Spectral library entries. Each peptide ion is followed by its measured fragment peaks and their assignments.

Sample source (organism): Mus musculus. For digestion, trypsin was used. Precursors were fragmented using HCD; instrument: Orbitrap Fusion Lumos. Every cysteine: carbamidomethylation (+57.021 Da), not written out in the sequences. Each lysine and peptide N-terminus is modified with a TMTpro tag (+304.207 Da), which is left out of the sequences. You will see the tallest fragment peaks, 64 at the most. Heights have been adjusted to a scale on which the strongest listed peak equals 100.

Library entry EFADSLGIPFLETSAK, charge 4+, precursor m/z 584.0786
102.055 14 imm E
149.146 11
149.154 8
159.077 11
159.092 47
171.076 9
178.262 10
187.071 22
187.086 7
189.087 6
217.082 100
217.134 16
230.170 7
245.128 23
284.088 5
288.135 5
302.098 7
314.695 5
328.114 22
358.212 10 internal-IPF
362.236 26
385.135 6
403.146 11
434.257 12 b1
447.325 13
451.320 31 y1
475.320 41
487.255 9 internal-PFLE
522.357 21 y2
532.340 7
533.345 7
558.358 15
559.361 21
574.796 10
576.368 56
577.371 72
581.326 19 b2
598.846 7 y8(2+)
609.390 16 y3
652.363 12 b3
690.412 7
691.414 18
710.438 13 y4
734.455 8
735.456 16
736.459 18
745.442 7
746.443 10
762.448 7
763.451 16
764.454 20
767.390 21 b4
819.471 9
820.473 25
821.474 40 y5-H2O
836.411 17 b5-H2O
839.478 9 y5
854.423 25 b5
922.523 13
949.515 15
950.517 37 y15(2+)
952.562 6 y6
1024.529 17 b7
1065.544 10
Estimated confidence: high